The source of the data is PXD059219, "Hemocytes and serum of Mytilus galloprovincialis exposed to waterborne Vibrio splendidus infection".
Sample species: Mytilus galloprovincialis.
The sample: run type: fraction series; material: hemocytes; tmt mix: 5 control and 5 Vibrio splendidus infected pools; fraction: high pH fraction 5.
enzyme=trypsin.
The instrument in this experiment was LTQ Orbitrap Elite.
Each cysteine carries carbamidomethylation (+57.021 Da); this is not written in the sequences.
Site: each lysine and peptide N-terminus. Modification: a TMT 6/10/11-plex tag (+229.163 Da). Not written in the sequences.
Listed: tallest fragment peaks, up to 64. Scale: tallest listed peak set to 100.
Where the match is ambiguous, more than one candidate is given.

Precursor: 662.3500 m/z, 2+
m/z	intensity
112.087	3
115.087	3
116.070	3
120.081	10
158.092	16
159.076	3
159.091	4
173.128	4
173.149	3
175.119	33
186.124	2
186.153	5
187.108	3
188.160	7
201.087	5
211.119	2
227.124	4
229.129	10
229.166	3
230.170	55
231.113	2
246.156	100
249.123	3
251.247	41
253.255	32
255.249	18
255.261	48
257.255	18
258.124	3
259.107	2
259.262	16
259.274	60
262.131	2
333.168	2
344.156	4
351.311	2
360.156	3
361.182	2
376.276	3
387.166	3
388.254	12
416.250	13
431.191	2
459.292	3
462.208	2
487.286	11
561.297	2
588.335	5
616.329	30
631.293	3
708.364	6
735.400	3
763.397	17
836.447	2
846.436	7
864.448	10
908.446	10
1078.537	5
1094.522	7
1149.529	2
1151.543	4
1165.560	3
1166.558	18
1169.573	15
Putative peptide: WAEFTVDAR
Est. probability: 0.99
Competing matches: none close
Elemental formula: C58[13C]4H91N14[15N]O17 | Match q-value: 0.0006 | Protein's organism: Mytilus galloprovincialis
Fragment assignments: immonium R-NH3 = 112.087 | immonium F = 120.081 | y1-NH3 = 158.092 | immonium W = 159.091 | y1 = 175.119 | int. AE = 201.087 | y2-NH3 = 229.129 | tag ion = 230.170 | int. FT-H2O = 231.113 | y2 = 246.156 | int. FT = 249.123 | y3-NH3 = 344.156 | y3 = 361.182 | a1 = 388.254 | b1 = 416.250 | a2 = 459.292 | b2 = 487.286 | y5 = 561.297 | a3 = 588.335 | b3 = 616.329 | y6 = 708.364 | a4 = 735.400 | b4 = 763.397 | a5 = 836.447 | b5-H2O = 846.436 | b5 = 864.448 | y8 = 908.446 | b7 = 1078.537